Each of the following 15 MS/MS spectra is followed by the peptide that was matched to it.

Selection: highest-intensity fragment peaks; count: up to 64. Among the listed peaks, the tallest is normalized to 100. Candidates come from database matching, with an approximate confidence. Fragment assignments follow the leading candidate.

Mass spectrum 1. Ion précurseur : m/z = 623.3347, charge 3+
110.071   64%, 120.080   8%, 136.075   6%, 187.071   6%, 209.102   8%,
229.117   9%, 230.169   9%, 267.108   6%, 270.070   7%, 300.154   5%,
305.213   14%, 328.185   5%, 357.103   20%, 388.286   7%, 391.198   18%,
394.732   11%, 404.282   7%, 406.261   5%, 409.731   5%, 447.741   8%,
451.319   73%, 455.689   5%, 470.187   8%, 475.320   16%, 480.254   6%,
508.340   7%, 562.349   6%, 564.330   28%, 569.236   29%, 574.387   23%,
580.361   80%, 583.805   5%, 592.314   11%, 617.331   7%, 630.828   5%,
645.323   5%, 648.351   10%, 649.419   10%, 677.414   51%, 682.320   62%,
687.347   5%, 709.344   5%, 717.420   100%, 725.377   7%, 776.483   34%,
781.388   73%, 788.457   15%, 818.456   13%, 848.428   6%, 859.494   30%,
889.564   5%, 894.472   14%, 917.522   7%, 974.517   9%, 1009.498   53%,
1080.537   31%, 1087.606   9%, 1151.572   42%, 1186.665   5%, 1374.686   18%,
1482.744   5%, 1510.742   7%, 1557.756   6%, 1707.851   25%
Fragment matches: 451.319 = y1 | 580.361 = y2 | 717.420 = y3 | 788.457 = y4 | 394.732 = y4²⁺ | 859.494 = y5 | 974.517 = y6 | 1087.606 = y7 | 1186.665 = y8 | 569.236 = b2 | 682.320 = b3 | 781.388 = b4 | 894.472 = b5 | 1009.498 = b6 | 1080.537 = b7 | 1151.572 = b8 | 709.344 = b10²⁺ | 562.349 = y2-H2O | 617.331 = precursor-H2O³⁺ | 187.071 = int. DA | 209.102 = int. AH | 229.117 = int. DL | 267.108 = int. HE | 300.154 = int. LDA | 328.185 = int. DLV | 110.071 = imm. H | 305.213 = whole tag
Candidates, best first:
- [+304.2071]-C[+45.9877]DLVLDAAHEK[+304.2071] [probable, 90%]
Taxon: Mus musculus | Measured neutral mass: 1866.982 Da

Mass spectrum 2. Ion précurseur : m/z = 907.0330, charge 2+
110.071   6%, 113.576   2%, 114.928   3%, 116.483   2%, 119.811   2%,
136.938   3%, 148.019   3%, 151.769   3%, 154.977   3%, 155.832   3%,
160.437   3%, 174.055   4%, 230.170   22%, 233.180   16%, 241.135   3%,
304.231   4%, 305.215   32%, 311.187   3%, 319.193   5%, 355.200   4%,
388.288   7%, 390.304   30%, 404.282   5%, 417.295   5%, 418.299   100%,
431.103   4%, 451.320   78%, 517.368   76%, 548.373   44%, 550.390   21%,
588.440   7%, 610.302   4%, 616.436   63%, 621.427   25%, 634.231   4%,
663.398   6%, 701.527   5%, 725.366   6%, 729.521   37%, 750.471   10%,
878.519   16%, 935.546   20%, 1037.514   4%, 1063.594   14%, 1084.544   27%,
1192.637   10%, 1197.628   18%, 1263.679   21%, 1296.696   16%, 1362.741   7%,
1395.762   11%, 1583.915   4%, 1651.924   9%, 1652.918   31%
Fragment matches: 451.320 = y1 | 550.390 = y2 | 621.427 = y3 | 750.471 = y4 | 1084.544 = y7 | 1197.628 = y8 | 1296.696 = y9 | 1395.762 = y10 | 418.299 = b1 | 517.368 = b2 | 616.436 = b3 | 729.521 = b4 | 878.519 = b5 | 935.546 = b6 | 1063.594 = b7 | 1192.637 = b8 | 1263.679 = b9 | 1362.741 = b10 | 390.304 = a1 | 588.440 = a3 | 701.527 = a4 | 305.215 = whole tag
Candidates, best first:
- [+304.2071]-IVVLC[+45.9877]GQEAVK[+304.2071] [probable, 90%]
Taxon: Mus musculus | Measured neutral mass: 1812.051 Da

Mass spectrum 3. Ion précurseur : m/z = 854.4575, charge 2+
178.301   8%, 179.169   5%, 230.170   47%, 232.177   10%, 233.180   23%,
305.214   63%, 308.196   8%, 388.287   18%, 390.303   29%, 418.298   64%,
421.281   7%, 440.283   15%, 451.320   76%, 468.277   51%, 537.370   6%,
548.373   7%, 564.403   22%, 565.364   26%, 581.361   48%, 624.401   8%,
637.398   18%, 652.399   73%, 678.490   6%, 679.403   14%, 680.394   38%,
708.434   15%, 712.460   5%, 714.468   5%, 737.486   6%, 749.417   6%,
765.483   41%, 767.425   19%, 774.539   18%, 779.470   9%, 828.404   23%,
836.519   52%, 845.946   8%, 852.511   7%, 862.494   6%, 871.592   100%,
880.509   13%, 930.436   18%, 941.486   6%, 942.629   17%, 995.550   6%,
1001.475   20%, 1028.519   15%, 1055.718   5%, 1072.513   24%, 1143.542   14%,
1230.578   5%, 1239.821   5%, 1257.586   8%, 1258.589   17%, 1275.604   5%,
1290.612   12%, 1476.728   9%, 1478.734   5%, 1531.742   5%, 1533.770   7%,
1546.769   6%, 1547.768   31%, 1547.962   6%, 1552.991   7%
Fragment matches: 451.320 = y1 | 679.403 = y3 | 828.404 = y4 | 941.486 = y5 | 1028.519 = y6 | 1290.612 = y8 | 418.298 = b1 | 565.364 = b2 | 680.394 = b3 | 767.425 = b4 | 880.509 = b5 | 1143.542 = b7 | 1257.586 = b8 | 749.417 = b4-H2O | 862.494 = b5-H2O | 390.303 = a1 | 537.370 = a2 | 652.399 = a3 | 852.511 = a5 | 845.946 = precursor-NH3²⁺ | 305.214 = whole tag
Candidates, best first:
- [+304.2071]-LFDSIC[+45.9877]NNK[+304.2071] [probable, 90%]
Measured neutral mass: 1706.900 Da

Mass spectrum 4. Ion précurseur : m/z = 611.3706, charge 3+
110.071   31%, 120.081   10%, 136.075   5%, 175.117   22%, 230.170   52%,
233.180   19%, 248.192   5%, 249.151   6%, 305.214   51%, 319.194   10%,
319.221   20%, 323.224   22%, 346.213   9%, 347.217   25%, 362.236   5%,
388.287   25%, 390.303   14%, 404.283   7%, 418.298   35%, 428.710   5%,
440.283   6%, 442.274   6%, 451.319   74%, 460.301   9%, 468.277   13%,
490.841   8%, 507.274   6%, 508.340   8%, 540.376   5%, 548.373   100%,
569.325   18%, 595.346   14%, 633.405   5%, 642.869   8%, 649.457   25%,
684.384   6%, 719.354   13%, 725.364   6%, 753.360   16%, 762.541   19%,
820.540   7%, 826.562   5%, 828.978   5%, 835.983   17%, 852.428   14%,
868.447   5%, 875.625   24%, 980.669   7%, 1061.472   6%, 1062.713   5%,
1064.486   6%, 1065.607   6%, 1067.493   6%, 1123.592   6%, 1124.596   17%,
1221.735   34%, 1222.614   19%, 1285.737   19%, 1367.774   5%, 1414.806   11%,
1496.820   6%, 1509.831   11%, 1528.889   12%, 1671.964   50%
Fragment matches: 451.319 = y1 | 548.373 = y2 | 980.669 = y3 | 490.841 = y3²⁺ | 540.376 = y4²⁺ | 633.405 = y6²⁺ | 1414.806 = y7 | 418.298 = b1 | 753.360 = b4 | 852.428 = b5 | 642.869 = b6²⁺ | 1062.713 = y4-NH3 | 390.303 = a1 | 725.364 = a4 | 305.214 = whole tag
Candidates, best first:
- [+304.2071]-LC[+45.9877]GEVK[+304.2071]PK[+304.2071] [probable, 90%]
Taxon: Mus musculus | Measured neutral mass: 1831.090 Da

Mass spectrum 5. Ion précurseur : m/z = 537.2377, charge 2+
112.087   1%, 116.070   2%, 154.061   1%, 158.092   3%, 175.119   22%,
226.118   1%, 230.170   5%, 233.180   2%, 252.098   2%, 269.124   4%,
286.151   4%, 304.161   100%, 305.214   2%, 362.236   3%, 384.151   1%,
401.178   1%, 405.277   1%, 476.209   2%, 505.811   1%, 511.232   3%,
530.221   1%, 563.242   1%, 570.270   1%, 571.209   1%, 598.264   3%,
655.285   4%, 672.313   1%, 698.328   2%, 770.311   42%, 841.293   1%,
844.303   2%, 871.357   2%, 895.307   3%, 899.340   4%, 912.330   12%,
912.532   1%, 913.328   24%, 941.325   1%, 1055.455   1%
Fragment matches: 175.119 = y1 | 304.161 = y2 | 476.209 = y4 | 563.242 = y5 | 362.236 = b1 | 511.232 = b2 | 598.264 = b3 | 655.285 = b4 | 770.311 = b5 | 158.092 = y1-NH3 | 286.151 = y2-H2O | 401.178 = y3-H2O | 570.270 = a3 | 112.087 = imm. R-NH3 | 305.214 = whole tag
Candidates, best first:
- [+304.2071]-GC[+45.9877]SGDER [probable, 90%]
Taxon: Mus musculus | Measured neutral mass: 1072.461 Da

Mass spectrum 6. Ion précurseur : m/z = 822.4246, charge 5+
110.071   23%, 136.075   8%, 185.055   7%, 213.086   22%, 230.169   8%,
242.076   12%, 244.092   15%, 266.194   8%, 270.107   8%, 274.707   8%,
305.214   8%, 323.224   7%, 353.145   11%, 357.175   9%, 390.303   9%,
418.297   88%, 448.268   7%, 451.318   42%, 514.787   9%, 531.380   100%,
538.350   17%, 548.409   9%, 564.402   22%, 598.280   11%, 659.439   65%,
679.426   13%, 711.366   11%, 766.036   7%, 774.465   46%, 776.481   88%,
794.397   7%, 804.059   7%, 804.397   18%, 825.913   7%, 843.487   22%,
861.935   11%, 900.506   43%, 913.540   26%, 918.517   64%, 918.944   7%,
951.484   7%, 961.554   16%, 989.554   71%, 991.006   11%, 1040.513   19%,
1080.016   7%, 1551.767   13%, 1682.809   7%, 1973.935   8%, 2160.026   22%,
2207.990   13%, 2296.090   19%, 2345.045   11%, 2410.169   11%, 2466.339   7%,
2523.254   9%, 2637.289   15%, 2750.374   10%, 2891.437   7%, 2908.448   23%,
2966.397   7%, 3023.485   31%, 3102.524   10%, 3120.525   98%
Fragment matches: 451.318 = y1 | 564.402 = y2 | 679.426 = y3 | 776.481 = y4 | 913.540 = y5 | 514.787 = y6²⁺ | 1551.767 = y10 | 825.913 = y11²⁺ | 918.944 = y13²⁺ | 1973.935 = y14 | 1080.016 = y16²⁺ | 2296.090 = y17 | 766.036 = y17³⁺ | 1040.513 = y25³⁺ | 418.297 = b1 | 531.380 = b2 | 659.439 = b3 | 774.465 = b4 | 918.517 = b6 | 989.554 = b7 | 448.268 = y5-H2O²⁺ | 843.487 = b5-H2O | 900.506 = b6-H2O | 390.303 = a1 | 961.554 = a7 | 213.086 = int. PD | 244.092 = int. QD | 270.107 = int. PDG | 357.175 = int. LQD | 598.280 = int. PDGTLN | 110.071 = imm. H | 305.214 = whole tag
Candidates, best first:
- [+304.2071]-LLQDSGAPDGTLNIIHGQHDAVNFIC[+45.9877]DHPDIK[+304.2071] [probable, 90%]
Taxon: Mus musculus | Measured neutral mass: 4107.087 Da

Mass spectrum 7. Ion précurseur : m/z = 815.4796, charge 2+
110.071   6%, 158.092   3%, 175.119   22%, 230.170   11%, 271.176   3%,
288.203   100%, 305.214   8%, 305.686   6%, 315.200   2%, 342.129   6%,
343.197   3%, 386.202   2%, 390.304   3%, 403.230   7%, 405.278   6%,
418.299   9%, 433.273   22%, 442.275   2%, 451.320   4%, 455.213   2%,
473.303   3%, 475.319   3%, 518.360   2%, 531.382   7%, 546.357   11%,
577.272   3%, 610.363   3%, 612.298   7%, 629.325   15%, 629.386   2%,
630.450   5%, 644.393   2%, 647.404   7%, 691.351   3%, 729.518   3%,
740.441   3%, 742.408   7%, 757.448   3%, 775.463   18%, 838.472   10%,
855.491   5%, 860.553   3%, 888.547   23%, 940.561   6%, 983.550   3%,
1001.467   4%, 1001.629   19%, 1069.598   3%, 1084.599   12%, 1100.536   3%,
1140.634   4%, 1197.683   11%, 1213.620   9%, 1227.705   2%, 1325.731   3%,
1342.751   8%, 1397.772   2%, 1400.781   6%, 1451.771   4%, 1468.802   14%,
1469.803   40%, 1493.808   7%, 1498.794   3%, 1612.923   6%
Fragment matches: 175.119 = y1 | 288.203 = y2 | 403.230 = y3 | 629.325 = y5 | 742.408 = y6 | 855.491 = y7 | 983.550 = y8 | 1084.599 = y9 | 1197.683 = y10 | 433.273 = b1 | 546.357 = b2 | 647.404 = b3 | 775.463 = b4 | 888.547 = b5 | 1001.629 = b6 | 1342.751 = b9 | 158.092 = y1-NH3 | 271.176 = y2-NH3 | 386.202 = y3-NH3 | 612.298 = y5-NH3 | 838.472 = y7-NH3 | 757.448 = b4-H2O | 1325.731 = b9-NH3 | 405.278 = a1 | 518.360 = a2 | 860.553 = a5 | 342.129 = int. PED | 343.197 = int. ITQ | 455.213 = int. LPED | 305.214 = whole tag
Candidates, best first:
- (+304.21)-QITQLLPEDLR [confident, 99%]
Backbone bonds with an ion: 9 of 10 | Taxon: Mus musculus | Measured neutral mass: 1628.945 Da | Order not shown by the fragments: P7-E8

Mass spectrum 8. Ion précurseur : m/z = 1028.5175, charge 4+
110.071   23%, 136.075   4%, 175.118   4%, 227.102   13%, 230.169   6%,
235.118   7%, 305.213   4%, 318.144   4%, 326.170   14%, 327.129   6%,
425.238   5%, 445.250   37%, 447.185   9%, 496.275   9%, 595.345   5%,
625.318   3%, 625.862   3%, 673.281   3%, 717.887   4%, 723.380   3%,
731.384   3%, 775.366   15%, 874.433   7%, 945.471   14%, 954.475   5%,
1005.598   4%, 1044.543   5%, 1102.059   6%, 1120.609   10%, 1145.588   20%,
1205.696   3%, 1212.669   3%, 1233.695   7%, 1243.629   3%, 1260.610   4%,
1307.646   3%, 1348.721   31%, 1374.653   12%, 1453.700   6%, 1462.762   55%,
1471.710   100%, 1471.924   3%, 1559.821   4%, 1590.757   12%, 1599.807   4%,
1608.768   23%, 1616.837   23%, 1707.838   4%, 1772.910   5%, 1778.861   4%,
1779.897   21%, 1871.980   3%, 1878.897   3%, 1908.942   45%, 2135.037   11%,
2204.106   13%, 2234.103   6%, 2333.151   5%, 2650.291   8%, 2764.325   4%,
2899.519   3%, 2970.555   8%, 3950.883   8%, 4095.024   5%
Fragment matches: 175.118 = y1 | 445.250 = y4 | 775.366 = y8 | 874.433 = y9 | 945.471 = y10 | 1044.543 = y11 | 1145.588 = y12 | 1260.610 = y13 | 1374.653 = y15 | 1471.710 = y16 | 1608.768 = y17 | 1707.838 = y18 | 1778.861 = y19 | 1102.059 = y23²⁺ | 1120.609 = b4 | 1233.695 = b5 | 1348.721 = b6 | 1462.762 = b7 | 1559.821 = b8 | 1616.837 = b9 | 1779.897 = b10 | 1908.942 = b11 | 2135.037 = b13 | 2234.103 = b14 | 1453.700 = y16-H2O | 1590.757 = y17-H2O | 1599.807 = b9-NH3 | 1243.629 = b17-NH3²⁺ | 1205.696 = a5 | 227.102 = int. EP | 235.118 = int. HP | 318.144 = int. PGY | 326.170 = int. PEV | 327.129 = int. DNP | 425.238 = int. PEVV | 447.185 = int. PGYE | 496.275 = int. PEVVA | 595.345 = int. PEVVAV | 673.281 = int. PGYEPE | 110.071 = imm. H | 136.075 = imm. Y | 305.213 = whole tag
Candidates, best first:
- [+304.2071]-K[+304.2071]C[+45.9877]FSIDNPGYEPEVVAVHPGGDTVAVGGTDGNVR [probable, 90%]
Taxon: Mus musculus | Measured neutral mass: 4110.041 Da

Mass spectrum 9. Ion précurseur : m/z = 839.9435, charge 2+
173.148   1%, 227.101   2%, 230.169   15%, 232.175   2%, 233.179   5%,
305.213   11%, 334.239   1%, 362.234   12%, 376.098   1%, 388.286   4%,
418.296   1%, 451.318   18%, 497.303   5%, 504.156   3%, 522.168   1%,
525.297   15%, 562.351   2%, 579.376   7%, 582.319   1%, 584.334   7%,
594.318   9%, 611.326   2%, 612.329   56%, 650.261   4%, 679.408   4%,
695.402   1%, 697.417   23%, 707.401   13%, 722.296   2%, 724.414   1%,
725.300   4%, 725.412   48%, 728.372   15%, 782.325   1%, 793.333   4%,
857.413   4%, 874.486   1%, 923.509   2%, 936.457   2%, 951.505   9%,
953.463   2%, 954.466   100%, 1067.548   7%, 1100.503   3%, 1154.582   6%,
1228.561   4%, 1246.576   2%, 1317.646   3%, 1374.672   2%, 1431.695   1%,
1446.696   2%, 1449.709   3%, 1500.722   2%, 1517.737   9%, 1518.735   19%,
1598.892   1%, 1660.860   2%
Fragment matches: 451.318 = y1 | 579.376 = y2 | 728.372 = y3 | 857.413 = y4 | 954.466 = y5 | 1067.548 = y6 | 1154.582 = y7 | 1317.646 = y8 | 362.234 = b1 | 525.297 = b2 | 612.329 = b3 | 725.412 = b4 | 951.505 = b6 | 1100.503 = b7 | 1228.561 = b8 | 562.351 = y2-NH3 | 936.457 = y5-H2O | 594.318 = b3-H2O | 707.401 = b4-H2O | 334.239 = a1 | 497.303 = a2 | 584.334 = a3 | 697.417 = a4 | 923.509 = a6 | 227.101 = int. PE | 376.098 = int. PEC[+45.9877] | 504.156 = int. PEC[+45.9877]Q | 305.213 = whole tag
Candidates, best first:
- [+304.2071]-GYSIPEC[+45.9877]QK[+304.2071] [probable, 90%]
Measured neutral mass: 1677.872 Da

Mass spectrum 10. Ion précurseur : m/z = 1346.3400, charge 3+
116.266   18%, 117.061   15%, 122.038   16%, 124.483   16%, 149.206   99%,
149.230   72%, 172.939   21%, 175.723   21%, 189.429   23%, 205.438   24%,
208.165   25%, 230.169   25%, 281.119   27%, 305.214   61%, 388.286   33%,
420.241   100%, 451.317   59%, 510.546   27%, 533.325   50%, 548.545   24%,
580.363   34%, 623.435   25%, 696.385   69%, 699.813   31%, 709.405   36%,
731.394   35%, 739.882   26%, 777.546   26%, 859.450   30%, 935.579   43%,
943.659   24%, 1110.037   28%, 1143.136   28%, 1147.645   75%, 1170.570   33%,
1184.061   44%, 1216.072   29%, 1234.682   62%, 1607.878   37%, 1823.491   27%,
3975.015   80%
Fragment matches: 451.317 = y1 | 580.363 = y2 | 709.405 = y3 | 935.579 = y5 | 1147.645 = y7 | 1234.682 = y8 | 1607.878 = y11 | 420.241 = b1 | 533.325 = b2 | 696.385 = b3 | 859.450 = b4 | 1170.570 = b7-CH4SO | 305.214 = whole tag
Candidates, best first:
- [+304.2071]-DIYYNNM[+15.9949]EEIC[+45.9877]GGEK[+304.2071]PYLSPDILEEK[+304.2071] [probable, 90%]
Taxon: Mus musculus | Measured neutral mass: 4035.998 Da

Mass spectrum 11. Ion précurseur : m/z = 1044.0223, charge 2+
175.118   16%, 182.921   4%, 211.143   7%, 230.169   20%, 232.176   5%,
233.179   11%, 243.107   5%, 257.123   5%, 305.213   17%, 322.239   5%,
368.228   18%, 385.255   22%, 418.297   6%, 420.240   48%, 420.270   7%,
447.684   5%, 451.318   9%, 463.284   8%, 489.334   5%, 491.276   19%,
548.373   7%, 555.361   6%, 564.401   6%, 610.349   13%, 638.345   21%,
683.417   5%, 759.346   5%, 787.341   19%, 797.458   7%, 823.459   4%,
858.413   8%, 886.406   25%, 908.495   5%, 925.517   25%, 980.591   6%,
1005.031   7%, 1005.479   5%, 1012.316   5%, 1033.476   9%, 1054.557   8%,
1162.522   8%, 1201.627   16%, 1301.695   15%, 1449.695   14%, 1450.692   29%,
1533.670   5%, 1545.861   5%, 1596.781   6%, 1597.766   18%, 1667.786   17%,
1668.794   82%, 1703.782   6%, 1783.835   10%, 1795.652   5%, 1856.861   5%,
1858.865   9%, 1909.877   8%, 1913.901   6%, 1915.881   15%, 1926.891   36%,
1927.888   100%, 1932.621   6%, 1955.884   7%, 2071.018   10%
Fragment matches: 175.118 = y1 | 385.255 = y3 | 555.361 = y5 | 683.417 = y6 | 797.458 = y7 | 925.517 = y8 | 1054.557 = y9 | 1201.627 = y10 | 1449.695 = y12 | 1667.786 = y14 | 420.240 = b1 | 491.276 = b2 | 638.345 = b3 | 787.341 = b4 | 886.406 = b5 | 1033.476 = b6 | 1162.522 = b7 | 368.228 = y3-NH3 | 908.495 = y8-NH3 | 463.284 = a2 | 610.349 = a3 | 759.346 = a4 | 858.413 = a5 | 1005.479 = a6 | 305.213 = whole tag
Candidates, best first:
- [+304.2071]-DAFC[+45.9877]VFEQNQGLPLR [probable, 90%]
Taxon: Mus musculus | Measured neutral mass: 2086.030 Da

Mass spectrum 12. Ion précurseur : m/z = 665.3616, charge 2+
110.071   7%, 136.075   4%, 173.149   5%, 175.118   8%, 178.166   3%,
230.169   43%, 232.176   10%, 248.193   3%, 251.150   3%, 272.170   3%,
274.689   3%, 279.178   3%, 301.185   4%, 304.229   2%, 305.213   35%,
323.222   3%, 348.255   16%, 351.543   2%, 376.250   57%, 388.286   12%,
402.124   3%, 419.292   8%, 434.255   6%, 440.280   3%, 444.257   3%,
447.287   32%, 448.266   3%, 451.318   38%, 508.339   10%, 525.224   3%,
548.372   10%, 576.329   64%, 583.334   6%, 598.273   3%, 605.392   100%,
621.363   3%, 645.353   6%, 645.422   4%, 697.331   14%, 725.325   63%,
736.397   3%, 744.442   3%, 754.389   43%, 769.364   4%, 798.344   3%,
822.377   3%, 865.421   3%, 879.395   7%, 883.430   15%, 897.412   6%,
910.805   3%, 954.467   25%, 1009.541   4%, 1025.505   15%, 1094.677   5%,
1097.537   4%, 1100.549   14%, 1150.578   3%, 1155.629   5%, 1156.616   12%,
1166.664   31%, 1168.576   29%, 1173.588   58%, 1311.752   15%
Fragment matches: 451.318 = y1 | 508.339 = y2 | 605.392 = y3 | 754.389 = y4 | 883.430 = y5 | 954.467 = y6 | 376.250 = b1 | 447.287 = b2 | 576.329 = b3 | 725.325 = b4 | 822.377 = b5 | 879.395 = b6 | 865.421 = y5-H2O | 348.255 = a1 | 419.292 = a2 | 697.331 = a4 | 305.213 = whole tag
Candidates, best first:
- [+304.2071]-AAEC[+45.9877]PGK[+304.2071] [probable, 90%]
Taxon: Mus musculus | Measured neutral mass: 1328.709 Da

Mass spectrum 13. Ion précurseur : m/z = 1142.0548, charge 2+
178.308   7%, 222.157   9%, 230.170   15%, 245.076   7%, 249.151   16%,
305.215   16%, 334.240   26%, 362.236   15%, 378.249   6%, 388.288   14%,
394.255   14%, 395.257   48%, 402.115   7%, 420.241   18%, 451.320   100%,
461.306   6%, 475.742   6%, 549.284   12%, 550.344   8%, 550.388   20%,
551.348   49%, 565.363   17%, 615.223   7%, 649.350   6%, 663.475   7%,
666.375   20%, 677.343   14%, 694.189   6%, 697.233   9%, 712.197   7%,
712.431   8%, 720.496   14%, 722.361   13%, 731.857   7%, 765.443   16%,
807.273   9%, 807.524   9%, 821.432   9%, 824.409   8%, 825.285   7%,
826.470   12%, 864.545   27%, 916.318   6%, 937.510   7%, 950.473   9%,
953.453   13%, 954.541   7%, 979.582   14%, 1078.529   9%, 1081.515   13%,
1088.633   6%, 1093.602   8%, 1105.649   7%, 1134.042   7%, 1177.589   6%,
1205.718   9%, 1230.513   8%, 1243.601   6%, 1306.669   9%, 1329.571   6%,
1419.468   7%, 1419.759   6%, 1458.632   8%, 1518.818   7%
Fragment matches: 451.320 = y1 | 565.363 = y2 | 712.431 = y3 | 826.470 = y4 | 954.541 = y5 | 420.241 = b1 | 549.284 = b2 | 677.343 = b3 | 824.409 = b4 | 953.453 = b5 | 1081.515 = b6 | 1230.513 = b7 | 1329.571 = b8 | 937.510 = y5-NH3 | 649.350 = a3 | 305.215 = whole tag
Candidates, best first:
- [+304.2071]-DEQFEQC[+45.9877]VQNFNK[+304.2071] [probable, 90%]
Taxon: Mus musculus | Measured neutral mass: 2282.095 Da

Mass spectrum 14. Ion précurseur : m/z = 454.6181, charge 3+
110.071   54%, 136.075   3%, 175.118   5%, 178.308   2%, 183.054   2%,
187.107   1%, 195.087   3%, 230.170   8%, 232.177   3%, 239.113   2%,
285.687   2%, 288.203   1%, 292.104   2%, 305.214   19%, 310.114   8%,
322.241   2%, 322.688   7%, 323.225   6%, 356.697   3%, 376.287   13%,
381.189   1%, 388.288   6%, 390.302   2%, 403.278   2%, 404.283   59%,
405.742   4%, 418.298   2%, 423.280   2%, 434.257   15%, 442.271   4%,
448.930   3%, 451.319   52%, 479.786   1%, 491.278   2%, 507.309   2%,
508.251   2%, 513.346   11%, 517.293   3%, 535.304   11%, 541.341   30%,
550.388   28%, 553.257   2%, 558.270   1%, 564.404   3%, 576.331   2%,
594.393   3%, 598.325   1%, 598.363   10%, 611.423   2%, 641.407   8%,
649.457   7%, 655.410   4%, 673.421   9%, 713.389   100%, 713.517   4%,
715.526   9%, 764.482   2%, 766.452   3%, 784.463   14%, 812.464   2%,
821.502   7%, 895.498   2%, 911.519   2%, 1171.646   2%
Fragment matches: 451.319 = y1 | 550.388 = y2 | 649.457 = y3 | 764.482 = y4 | 821.502 = y5 | 479.786 = y6²⁺ | 404.283 = b1 | 541.341 = b2 | 598.363 = b3 | 713.389 = b4 | 812.464 = b5 | 911.519 = b6 | 376.287 = a1 | 513.346 = a2 | 784.463 = a5 | 195.087 = int. HG | 310.114 = int. HGD | 110.071 = imm. H | 305.214 = whole tag
Candidates, best first:
- (+304.21)-VHGDVVK(+304.21) [confident, 99%]
Backbone bonds with an ion: 6 of 6 | Taxon: Mus musculus | Measured neutral mass: 1360.832 Da | Order not shown by the fragments: none

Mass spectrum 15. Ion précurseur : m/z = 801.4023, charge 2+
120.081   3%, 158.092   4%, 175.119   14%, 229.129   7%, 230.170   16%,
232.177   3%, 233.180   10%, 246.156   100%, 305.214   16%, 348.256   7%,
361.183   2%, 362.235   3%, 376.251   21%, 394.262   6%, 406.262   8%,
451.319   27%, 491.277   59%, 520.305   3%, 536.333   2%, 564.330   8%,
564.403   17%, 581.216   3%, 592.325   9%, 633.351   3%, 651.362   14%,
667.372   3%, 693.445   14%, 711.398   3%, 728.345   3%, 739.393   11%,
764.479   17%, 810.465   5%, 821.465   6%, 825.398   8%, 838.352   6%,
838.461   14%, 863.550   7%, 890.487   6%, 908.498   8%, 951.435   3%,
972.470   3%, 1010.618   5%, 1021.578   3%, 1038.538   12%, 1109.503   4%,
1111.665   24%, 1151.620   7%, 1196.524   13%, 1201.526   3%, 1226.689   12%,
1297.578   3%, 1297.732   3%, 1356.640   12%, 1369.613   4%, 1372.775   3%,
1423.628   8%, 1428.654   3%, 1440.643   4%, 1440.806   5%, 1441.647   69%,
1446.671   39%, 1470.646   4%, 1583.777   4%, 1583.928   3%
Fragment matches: 175.119 = y1 | 246.156 = y2 | 361.183 = y3 | 581.216 = y5 | 838.352 = y8 | 951.435 = y9 | 1109.503 = y11 | 1196.524 = y12 | 406.262 = b1 | 564.330 = b3 | 651.362 = b4 | 821.465 = b6 | 908.498 = b7 | 1021.578 = b8 | 1356.640 = b11 | 158.092 = y1-NH3 | 229.129 = y2-NH3 | 633.351 = b4-H2O | 890.487 = b7-H2O | 536.333 = a3 | 305.214 = whole tag
Candidates, best first:
- [+304.2071]-TSASIGSLC[+45.9877]ADAR [probable, 90%]
Taxon: Mus musculus | Measured neutral mass: 1600.790 Da

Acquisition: The analysed material came from Mus musculus. The peptides come from proteins digested with trypsin. Measurements were performed with Orbitrap Fusion Lumos as the instrument.